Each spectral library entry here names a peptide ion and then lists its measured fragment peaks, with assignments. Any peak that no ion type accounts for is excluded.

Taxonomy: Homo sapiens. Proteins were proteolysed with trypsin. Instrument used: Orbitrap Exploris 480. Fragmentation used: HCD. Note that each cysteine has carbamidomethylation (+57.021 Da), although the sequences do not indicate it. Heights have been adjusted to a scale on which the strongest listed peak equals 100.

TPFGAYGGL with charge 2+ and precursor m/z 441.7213
-----
(733.333;12) b(8)-H2O
(474.235;25) b(5)
(456.225;11) b(5)-H2O
(446.242;11) a(5)
(403.197;12) b(4)
(373.186;21) int(PFGA)
(302.150;17) int(PFG)
(292.128;10) int(GAY)
(278.112;22) int(YGG)
(199.108;10) b(2)
(189.123;43) y(2)
(171.113;14) a(2)
(136.076;52) immonium Y
(132.102;100) y(1)
(120.081;33) immonium F
-----
Confidence: almost certain

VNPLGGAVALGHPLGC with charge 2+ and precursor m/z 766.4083
-----
(1318.698;26) y(14)
(1221.644;17) y(13)
(1108.556;100) y(12)
(1051.541;26) y(11)
(994.514;22) y(10)
(923.475;24) y(9)
(824.408;39) y(8)
(753.369;20) y(7)
(659.853;30) y(14)^2
(640.290;26) y(6)
(609.338;9) b(7)
(583.270;17) y(5)
(495.294;12) int(PLGGAV)
(464.249;7) b(5)-NH3
(446.206;57) y(4)
(379.210;9) int(ALGH)
(325.187;14) int(NPL)
(311.172;14) b(3)
(268.165;19) int(PLG)
(236.071;11) y(2)
(214.119;62) b(2)
(212.103;10) int(NP)
(211.145;33) int(PL)
(197.092;10) b(2)-NH3
(183.149;72) int(PL-CO)
(110.071;32) immonium H
-----
Confidence: almost certain

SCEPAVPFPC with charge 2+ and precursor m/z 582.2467
-----
(644.268;7) b(6)
(545.204;4) b(5)
(520.219;3) y(4)
(512.283;3) int(PAVPF)
(423.176;3) y(3)
(377.112;6) b(3)
(276.101;100) y(2)
(268.167;7) int(PAV)
(248.071;8) b(2)
(220.075;4) a(2)
(179.048;20) y(1)
(120.081;22) immonium F
-----
Confidence: almost certain